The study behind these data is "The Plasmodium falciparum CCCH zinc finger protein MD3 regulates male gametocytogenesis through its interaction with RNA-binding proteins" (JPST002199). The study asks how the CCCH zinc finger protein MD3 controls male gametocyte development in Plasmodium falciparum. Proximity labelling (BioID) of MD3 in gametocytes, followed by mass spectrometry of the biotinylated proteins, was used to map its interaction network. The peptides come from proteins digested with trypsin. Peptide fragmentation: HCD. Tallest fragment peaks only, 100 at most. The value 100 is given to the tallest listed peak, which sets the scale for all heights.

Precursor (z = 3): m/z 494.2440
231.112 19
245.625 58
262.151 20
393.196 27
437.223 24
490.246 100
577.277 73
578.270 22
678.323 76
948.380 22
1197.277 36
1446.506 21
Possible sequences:
- VKAENNFTSPMSR	90%
PTMs: none; Elemental formula: C62H101N19O21S; Error: -2.6 ppm; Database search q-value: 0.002; Precursor neutral mass: 1479.710 Da
Fragment annotation: 245.63 = y4++; 262.15 = y2; 393.20 = y3; 490.25 = y4; 577.28 = y5; 678.32 = y6